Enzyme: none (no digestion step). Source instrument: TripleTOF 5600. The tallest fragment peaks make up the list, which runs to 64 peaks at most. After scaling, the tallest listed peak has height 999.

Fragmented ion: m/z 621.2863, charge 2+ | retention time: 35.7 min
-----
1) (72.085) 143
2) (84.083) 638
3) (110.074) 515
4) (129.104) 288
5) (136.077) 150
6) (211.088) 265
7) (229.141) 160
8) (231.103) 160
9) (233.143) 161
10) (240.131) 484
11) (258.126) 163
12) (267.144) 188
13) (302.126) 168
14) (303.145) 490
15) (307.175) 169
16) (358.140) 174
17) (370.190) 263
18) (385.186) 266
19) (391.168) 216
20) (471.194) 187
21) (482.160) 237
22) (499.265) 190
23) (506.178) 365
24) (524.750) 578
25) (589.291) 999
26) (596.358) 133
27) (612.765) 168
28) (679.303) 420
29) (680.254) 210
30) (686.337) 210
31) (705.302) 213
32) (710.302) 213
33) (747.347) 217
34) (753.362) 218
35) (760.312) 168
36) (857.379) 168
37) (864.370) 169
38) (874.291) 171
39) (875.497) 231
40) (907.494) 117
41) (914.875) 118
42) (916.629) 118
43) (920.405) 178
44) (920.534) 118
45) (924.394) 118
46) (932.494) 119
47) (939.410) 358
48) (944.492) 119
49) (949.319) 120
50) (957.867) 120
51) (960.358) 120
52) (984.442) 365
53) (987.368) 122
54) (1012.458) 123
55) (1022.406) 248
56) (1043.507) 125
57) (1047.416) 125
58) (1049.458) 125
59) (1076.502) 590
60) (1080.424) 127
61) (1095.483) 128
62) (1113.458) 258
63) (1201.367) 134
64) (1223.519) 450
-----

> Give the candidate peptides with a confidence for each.
KESGYNM[Oxidation]IHF, probability 95%

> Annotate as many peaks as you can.
immonium H = 110.074 | immonium Y = 136.077 | b2-H2O = 240.131 | y2 = 303.145 | y4-CH4SO = 499.265 | prec-NH3(2+) = 612.765 | b6 = 679.303 | b8 = 939.410 | y8 = 984.442 | b9 = 1076.502 | y9 = 1113.458

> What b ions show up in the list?
b6, b8 and b9.

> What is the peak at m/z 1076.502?
The m/z 1076.502 peak is b9, meaning the first 9 residues (KESGYNMIH), charge 1+.

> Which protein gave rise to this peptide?
Glycogen debranching enzyme (AGL, P35573), residues 151 to 160.

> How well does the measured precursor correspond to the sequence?
Referenced to the computed m/z of 621.2846, the error is +2.7 ppm.